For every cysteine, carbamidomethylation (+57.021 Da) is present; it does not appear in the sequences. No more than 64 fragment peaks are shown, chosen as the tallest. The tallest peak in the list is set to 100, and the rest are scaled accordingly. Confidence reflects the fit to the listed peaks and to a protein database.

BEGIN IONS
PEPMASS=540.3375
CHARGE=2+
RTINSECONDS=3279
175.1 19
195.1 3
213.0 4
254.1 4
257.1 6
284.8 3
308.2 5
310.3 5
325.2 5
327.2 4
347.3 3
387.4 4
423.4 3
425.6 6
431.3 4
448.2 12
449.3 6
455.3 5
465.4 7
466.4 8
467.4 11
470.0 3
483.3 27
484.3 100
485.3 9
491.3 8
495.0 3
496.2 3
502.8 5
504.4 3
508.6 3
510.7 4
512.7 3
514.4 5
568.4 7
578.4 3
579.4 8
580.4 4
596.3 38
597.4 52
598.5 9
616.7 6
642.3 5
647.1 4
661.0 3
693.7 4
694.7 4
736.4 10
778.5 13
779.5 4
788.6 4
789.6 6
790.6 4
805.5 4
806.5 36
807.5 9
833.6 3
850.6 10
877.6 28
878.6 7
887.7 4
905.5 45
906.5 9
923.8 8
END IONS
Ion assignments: 175.1: y1 +R; 387.4: y3 +IV; 484.3: y4 +P; 597.4: y5 +I; 327.2: b3 +[Formyl]-LAN; 483.3: b4 +R; 596.3: b5 +I; 806.5: b7 +PI; 905.5: b8 +V; 257.1: y2-NH3; 467.4: y4-NH3; 736.4: y6-NH3; 850.6: y7-NH3; 195.1: b2-H2O; 310.3: b3-NH3; 455.3: a4; 778.5: a7; 877.6: a8; 579.4: b5-NH3 or y5-H2O; 485.3: y4 isotope; 598.5: y5 isotope; 807.5: b7 isotope; 906.5: b8 isotope
Assignment: [Formyl]-LANRIPIVR (probable, 90%)
Mods: formylation on the N-terminus | Molecular formula: C48H86N16O12 | Precursor mass error: -0.6 ppm | Protein match: Sodium-driven chloride bicarbonate exchanger (Slc4a10, Q5DTL9) | Position in protein: 229-237 | Taxon: Mus musculus

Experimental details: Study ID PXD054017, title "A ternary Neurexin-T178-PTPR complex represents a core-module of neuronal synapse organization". The study covers Mus musculus and Rattus norvegicus. Recorded for this sample: material: brain membrane fraction; treatment: affinity purification with anti-TAFA2; method: Orbitrap Elite, CID top10. The enzyme used for digestion was trypsin. How were the ions fragmented? By CID. Fragment m/z values are accurate only to about 0.5.